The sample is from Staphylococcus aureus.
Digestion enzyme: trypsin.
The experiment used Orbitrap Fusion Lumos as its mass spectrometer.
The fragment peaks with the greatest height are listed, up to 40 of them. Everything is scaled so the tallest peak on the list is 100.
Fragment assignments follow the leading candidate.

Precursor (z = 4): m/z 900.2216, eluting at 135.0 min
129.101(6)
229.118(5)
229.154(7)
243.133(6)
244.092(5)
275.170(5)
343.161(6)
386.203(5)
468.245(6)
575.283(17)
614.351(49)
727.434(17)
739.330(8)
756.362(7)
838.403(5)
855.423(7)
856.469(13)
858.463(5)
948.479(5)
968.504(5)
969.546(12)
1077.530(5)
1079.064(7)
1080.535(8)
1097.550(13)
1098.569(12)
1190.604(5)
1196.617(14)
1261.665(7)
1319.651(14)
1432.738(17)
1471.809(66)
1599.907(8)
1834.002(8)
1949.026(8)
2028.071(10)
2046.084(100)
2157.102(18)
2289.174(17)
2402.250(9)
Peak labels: 129.101 y1-H2O, 229.118 DL internal, 243.133 LE internal, 244.092 NE internal, 275.170 y2, 343.161 NEV internal, 386.203 y3-H2O, 468.245 PLEQ internal, 575.283 PN[+0.9840]SFK internal, 614.351 y5, 727.434 y6, 739.330 b8-NH3, 756.362 b8, 838.403 b9-NH3, 855.423 b9, 856.469 y7, 968.504 b10, 1079.064 y18-NH3++, 1080.535 b11-NH3, 1097.550 b11, 1196.617 b12, 1261.665 y10, 1471.809 y12, 1599.907 y13, 1834.002 y15, 1949.026 y16, 2028.071 y17-H2O, 2046.084 y17, 2157.102 y18-NH3, 2289.174 y19, 2402.250 y20
Candidate sequences:
#1 GGVDLANEVLEVIDQPN[+0.9840]SFKPLYELELPLEQK | 95%
PTMs: deamidation on N17 | Calculated monoisotopic mass: 3596.8502 Da | Precursor mass error: +2.0 ppm | Share of listed intensity explained: 85% | Cleavages seen: 16 of 31 | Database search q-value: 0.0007 | Protein match: Formate--tetrahydrofolate ligase (fhs, Q99TD2) | Protein's organism: Staphylococcus aureus | Observed mass: 3596.857 Da | Residues whose order the peaks leave open: G1-E8, D14-Q15, S18-F19, P21-L22, Y23-L25, P28-E30, Q31-K32